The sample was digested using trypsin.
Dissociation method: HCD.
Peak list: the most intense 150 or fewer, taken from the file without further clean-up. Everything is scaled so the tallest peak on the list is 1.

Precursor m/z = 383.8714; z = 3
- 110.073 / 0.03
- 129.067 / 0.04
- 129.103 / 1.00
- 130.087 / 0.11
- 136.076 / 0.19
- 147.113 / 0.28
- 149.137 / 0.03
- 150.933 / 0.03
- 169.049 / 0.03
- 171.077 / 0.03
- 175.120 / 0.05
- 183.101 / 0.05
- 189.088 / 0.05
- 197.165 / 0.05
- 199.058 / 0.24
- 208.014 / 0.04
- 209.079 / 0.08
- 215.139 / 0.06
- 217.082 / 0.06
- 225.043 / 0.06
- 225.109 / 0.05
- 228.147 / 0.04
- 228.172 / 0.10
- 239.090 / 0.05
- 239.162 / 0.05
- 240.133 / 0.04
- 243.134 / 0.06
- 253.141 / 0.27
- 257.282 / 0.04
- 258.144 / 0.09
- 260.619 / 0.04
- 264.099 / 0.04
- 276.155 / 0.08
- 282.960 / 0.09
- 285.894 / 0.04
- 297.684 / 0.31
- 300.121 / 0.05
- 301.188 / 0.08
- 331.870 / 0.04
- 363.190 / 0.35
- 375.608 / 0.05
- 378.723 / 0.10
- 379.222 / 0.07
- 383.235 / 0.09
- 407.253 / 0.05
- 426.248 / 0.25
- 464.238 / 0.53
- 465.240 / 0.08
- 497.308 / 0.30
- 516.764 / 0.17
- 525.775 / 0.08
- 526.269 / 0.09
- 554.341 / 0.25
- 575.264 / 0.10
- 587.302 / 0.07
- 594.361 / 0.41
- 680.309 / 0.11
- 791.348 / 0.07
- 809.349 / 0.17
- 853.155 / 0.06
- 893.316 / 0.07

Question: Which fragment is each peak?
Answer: 147.113 [y1+]; 276.155 [y2+]; 363.190 [y3+]; 464.238 [y4+]; 680.309 [y6+]; 809.349 [y7+]; 525.775 [y9++]; 228.172 [b2+]; 129.103 [y1-H2O+]; 130.087 [y1-NH3+]; 258.144 [y2-H2O+]; 575.264 [y5-H2O+]; 791.348 [y7-H2O+]; 516.764 [y9-H2O++]; 465.240 [y4+ isotope]

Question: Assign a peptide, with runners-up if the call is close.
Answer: VKIESETSEK
Confidence: high, 99%

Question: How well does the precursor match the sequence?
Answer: Using the theoretical m/z of 383.8714, one obtains an error of -0.1 ppm.

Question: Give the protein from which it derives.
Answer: Protein AF-9 (MLLT3, P42568), residues 338 to 347.